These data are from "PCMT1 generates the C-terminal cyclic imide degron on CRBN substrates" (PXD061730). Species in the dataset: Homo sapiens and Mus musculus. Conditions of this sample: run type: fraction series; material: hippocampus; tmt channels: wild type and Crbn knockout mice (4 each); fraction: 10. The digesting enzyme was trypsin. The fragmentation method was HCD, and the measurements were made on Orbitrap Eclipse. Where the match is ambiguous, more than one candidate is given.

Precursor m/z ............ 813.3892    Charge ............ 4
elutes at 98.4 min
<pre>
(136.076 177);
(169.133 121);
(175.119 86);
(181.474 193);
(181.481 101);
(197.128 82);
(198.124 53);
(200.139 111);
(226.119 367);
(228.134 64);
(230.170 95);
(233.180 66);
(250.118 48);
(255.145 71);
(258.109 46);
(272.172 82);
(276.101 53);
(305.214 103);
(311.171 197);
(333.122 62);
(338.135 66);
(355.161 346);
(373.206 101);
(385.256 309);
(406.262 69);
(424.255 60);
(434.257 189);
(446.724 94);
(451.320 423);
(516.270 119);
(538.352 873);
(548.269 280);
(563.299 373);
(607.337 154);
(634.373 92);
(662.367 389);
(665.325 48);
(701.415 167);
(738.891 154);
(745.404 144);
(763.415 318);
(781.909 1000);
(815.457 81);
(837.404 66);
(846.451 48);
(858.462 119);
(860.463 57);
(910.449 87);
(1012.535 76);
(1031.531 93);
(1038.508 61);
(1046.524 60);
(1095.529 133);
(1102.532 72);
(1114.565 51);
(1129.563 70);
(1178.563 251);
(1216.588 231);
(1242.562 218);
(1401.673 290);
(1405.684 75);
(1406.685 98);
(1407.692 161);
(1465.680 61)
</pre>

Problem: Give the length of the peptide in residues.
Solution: 23 residues in total.

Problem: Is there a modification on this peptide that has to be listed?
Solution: Yes - a TMTpro tag on the N-terminus, oxidation on M5, oxidation on M8 and a TMTpro tag on K23.

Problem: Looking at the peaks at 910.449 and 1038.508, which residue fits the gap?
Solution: A gap of 128.059 fits glutamine (Q), residue mass 128.059.

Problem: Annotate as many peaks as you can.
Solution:
mz,ion
136.076,imm Y
305.214,cleaved tag
311.171,PVN internal
333.122,M[+15.9949]QG internal
355.161,PQE internal
406.262,a1
424.255,PVNI internal
434.257,b1
451.320,y1
538.352,y2
563.299,b2
634.373,a3
662.367,b3
665.325,PQEPVN internal
701.415,y3
745.404,b4-H2O
763.415,b4
815.457,y4
846.451,b5-CH4SO
910.449,b5
1031.531,b7-CH4SO
1038.508,b6
1095.529,b7
1102.532,y7
1178.563,b8-CH4SO
1242.562,b8

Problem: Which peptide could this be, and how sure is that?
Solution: [+304.2071]-EEVTM[+15.9949]QGM[+15.9949]PQEPVNIEDGDNYSK[+304.2071] (near certain)

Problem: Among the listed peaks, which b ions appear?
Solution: b1, b2, b3, b4, b5, b6, b7 and b8.

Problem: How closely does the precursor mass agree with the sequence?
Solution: The calculated m/z equals 813.3898; accordingly, the error equals -0.8 ppm.

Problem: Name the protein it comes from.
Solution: Ankyrin-2 (Ank2, Q8C8R3, Mus musculus), residues 3857 to 3879.